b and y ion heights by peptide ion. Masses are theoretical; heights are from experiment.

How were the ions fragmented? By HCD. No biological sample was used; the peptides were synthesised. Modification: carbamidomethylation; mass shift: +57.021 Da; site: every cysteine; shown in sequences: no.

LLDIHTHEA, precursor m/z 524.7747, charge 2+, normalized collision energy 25
219.0975,6 <y2>
227.1754,32 <b2>
342.2024,27 <b3>
354.1772,6 <y6++>
356.1565,7 <y3>
411.6907,32 <y7++>
415.7296,5 <b7++>
457.2041,17 <y4>
468.2327,35 <y8++>
480.2509,36 <b8++>
592.3453,9 <b5>
594.2631,32 <y5>
693.3930,4 <b6>
707.3471,18 <y6>
822.3741,100 <y7>
830.4519,10 <b7>
935.4581,15 <y8>

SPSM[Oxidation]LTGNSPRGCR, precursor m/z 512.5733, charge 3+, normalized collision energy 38
175.1190,23 <y1>
185.0921,34 <b2>
272.1241,7 <b3>
323.1661,5 <y5++>
335.1496,10 <y2>
392.1711,9 <y3>
419.1595,5 <b4>
423.7036,4 <y7++>
452.2143,42 <y8++>
502.7382,83 <y9++>
548.2722,4 <y4>
559.2802,100 <y10++>
632.7979,12 <y11++>
633.2913,11 <b6>
645.3250,24 <y5>
676.3139,43 <y12++>
1004.4691,4 <y9>

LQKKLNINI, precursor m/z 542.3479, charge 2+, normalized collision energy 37
132.1019,33 <y1>
242.1499,100 <b2>
246.1448,70 <y2>
363.2371,17 <b6++>
419.7791,12 <b7++>
476.8005,23 <b8++>
485.8058,10 <y8++>
498.3398,24 <b4>
611.4239,38 <b5>
714.4509,27 <y6>
725.4669,70 <b6>
838.5509,45 <b7>
842.5458,72 <y7>
952.5938,11 <b8>
970.6044,13 <y8>

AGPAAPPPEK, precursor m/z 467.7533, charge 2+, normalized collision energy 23
129.0659,2 <b2>
147.1128,1 <y1>
226.1186,6 <b3>
297.1557,12 <b4>
368.1928,39 <b5>
373.2082,3 <y3>
403.7240,100 <y8++>
432.2347,8 <y9++>
465.2456,1 <b6>
470.2609,3 <y4>
567.3137,66 <y5>
638.3508,18 <y6>
709.3879,6 <y7>
806.4407,2 <y8>

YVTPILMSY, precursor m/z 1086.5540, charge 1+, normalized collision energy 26
182.0812,1 <y1>
263.1390,4 <b2>
269.1132,5 <y2>
364.1867,13 <b3>
400.1537,3 <y3>
461.2395,3 <b4>
513.2377,8 <y4>
574.3235,25 <b5>
626.3218,1 <y5>
687.4076,39 <b6>
723.3746,100 <y6>
818.4481,34 <b7>
824.4222,27 <y7>
905.4801,13 <b8>
923.4907,1 <y8>

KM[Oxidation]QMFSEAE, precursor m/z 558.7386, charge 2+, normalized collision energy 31
148.0604,100 <y1>
219.0975,83 <y2>
276.1376,5 <b2>
341.6562,2 <b5++>
348.1401,3 <y3>
385.1722,8 <b6++>
404.1962,7 <b3>
435.1722,8 <y4>
485.2121,1 <b8++>
535.2367,19 <b4>
582.2406,1 <y5>
682.3051,30 <b5>
769.3372,16 <b6>
898.3798,49 <b7>
969.4169,16 <b8>

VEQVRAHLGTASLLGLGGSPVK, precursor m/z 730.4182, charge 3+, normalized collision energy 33
147.1128,25 <y1>
229.1183,12 <b2>
343.2340,47 <y3>
357.1768,6 <b3>
410.7249,30 <b7++>
430.2660,8 <y4>
467.2669,19 <b8++>
487.2875,6 <y5>
495.7776,22 <b9++>
544.3090,40 <y6>
546.3015,33 <b10++>
581.8200,33 <b11++>
612.3464,6 <b5>
625.3360,55 <b12++>
657.3930,17 <y7>
681.8781,28 <b13++>
683.3835,10 <b6>
714.4145,100 <y8>
738.4201,19 <b14++>
766.9308,25 <b15++>
820.4424,40 <b7>
823.4728,7 <b16++>
827.4985,52 <y9>
880.4943,8 <b18++>
933.5265,8 <b8>
940.5826,16 <y10>
981.0682,7 <y20++>
990.5479,7 <b9>
1027.6146,24 <y11>
1098.6517,11 <y12>
1162.6327,7 <b11>
1256.7208,17 <y14>